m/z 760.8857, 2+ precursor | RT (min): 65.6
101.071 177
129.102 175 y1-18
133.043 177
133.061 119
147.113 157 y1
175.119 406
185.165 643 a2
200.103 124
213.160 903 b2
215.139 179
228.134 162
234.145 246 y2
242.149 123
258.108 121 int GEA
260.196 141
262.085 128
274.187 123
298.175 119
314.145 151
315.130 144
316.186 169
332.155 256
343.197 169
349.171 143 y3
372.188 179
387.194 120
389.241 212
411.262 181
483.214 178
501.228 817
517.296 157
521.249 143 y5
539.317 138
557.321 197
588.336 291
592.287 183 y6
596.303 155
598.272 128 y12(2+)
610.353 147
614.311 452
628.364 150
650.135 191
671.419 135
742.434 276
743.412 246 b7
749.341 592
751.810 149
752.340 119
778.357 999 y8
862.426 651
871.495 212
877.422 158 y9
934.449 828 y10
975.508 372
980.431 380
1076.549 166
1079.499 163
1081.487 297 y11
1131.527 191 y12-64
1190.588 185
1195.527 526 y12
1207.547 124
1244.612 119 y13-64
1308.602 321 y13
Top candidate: IVINM[+15.9949]GVGEATADSK
Certainty: confident, 99%
Molecular formula: C63H109N17O24S
Share of listed intensity explained: 40%
Bonds covered: 11 of 14
Residues whose order the peaks leave open: I1-V2, G8-E9, T11-A12

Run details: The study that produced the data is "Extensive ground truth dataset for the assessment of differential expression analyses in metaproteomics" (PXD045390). Proteolysis was carried out with trypsin. The mass spectrometer used was Orbitrap Exploris 480, with HCD as the fragmentation method.